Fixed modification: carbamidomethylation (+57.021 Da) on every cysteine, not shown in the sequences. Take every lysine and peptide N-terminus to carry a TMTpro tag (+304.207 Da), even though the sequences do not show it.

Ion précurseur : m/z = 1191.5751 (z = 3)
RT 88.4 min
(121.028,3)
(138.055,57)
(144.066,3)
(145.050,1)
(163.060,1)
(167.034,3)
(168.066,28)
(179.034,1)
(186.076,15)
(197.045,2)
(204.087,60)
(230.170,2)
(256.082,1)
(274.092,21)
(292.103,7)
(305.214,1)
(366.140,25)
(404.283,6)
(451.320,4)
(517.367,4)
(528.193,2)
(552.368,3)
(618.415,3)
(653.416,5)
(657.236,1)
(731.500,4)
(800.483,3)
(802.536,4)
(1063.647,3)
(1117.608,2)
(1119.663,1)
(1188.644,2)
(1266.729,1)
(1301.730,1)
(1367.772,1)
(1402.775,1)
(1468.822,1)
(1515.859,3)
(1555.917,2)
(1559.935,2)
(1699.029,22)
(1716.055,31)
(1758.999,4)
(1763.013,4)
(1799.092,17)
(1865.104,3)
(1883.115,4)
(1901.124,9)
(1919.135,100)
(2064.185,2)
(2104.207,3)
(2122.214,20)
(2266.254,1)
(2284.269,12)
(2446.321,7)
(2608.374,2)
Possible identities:
- VLTLANFTTK plus an N-glycan near 1857 Da; its composition is open	0.90
Precursor neutral mass: 3571.703 Da
Fragment ions:
(121.028,3) "?"
(138.055,57) "ox HexNAc fragment"
(144.066,3) "ox HexNAc fragment"
(145.050,1) "?"
(163.060,1) "?"
(167.034,3) "?"
(168.066,28) "ox HexNAc-2H2O"
(179.034,1) "?"
(186.076,15) "ox HexNAc-H2O"
(197.045,2) "?"
(204.087,60) "ox HexNAc"
(230.170,2) "?"
(256.082,1) "?"
(274.092,21) "ox NeuAc-H2O"
(292.103,7) "ox NeuAc"
(305.214,1) "cleaved tag"
(366.140,25) "ox HexHexNAc"
(404.283,6) "b1"
(451.320,4) "y1"
(517.367,4) "b2"
(528.193,2) "ox Hex2HexNAc"
(552.368,3) "y2"
(618.415,3) "b3"
(653.416,5) "y3"
(657.236,1) "ox HexHexNAcNeuAc"
(731.500,4) "b4"
(800.483,3) "y4"
(802.536,4) "b5"
(1063.647,3) "b7"
(1117.608,2) "?"
(1119.663,1) "?"
(1188.644,2) "?"
(1266.729,1) "?"
(1301.730,1) "?"
(1367.772,1) "?"
(1402.775,1) "?"
(1468.822,1) "?"
(1515.859,3) "?"
(1555.917,2) "?"
(1559.935,2) "?"
(1699.029,22) "?"
(1716.055,31) "Y0"
(1758.999,4) "?"
(1763.013,4) "?"
(1799.092,17) "?"
(1865.104,3) "?"
(1883.115,4) "?"
(1901.124,9) "?"
(1919.135,100) "Y1"
(2064.185,2) "?"
(2104.207,3) "?"
(2122.214,20) "Y2"
(2266.254,1) "?"
(2284.269,12) "Y3"
(2446.321,7) "Y4"
(2608.374,2) "Y5"

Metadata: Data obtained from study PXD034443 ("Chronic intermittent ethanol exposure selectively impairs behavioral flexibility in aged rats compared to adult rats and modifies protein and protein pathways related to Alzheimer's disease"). Species: Rattus norvegicus. Recorded for this sample: material: hippocampus; time: young adult (8 weeks old at start); tmt mix: ethanol gavage and water gavage rats; fraction: 16. Proteolytic enzyme: trypsin. MS used: Q Exactive HF.